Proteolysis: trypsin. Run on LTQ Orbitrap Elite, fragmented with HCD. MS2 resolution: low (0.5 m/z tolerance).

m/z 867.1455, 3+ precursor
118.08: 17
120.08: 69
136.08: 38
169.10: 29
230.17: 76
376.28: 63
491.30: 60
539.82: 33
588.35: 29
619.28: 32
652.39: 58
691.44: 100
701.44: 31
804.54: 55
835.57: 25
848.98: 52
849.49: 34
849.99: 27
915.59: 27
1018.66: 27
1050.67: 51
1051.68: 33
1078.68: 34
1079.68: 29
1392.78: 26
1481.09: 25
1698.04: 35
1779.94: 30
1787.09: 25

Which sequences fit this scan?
{"[TMT6plex]-VRTDITYPAGFMDVISIDK[TMT6plex]": 0.99}

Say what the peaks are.
* 120.08 = imm F
* 136.08 = imm Y
* 376.28 = y1
* 491.30 = y2
* 539.82 = b7(2+)
* 588.35 = b8(2+)
* 652.39 = b10(2+)
* 691.44 = y4
* 701.44 = b4
* 804.54 = y5
* 848.98 = b13(2+)
* 915.59 = b6
* 1018.66 = y7
* 1050.67 = a7
* 1078.68 = b7
* 1079.68 = b7 M+1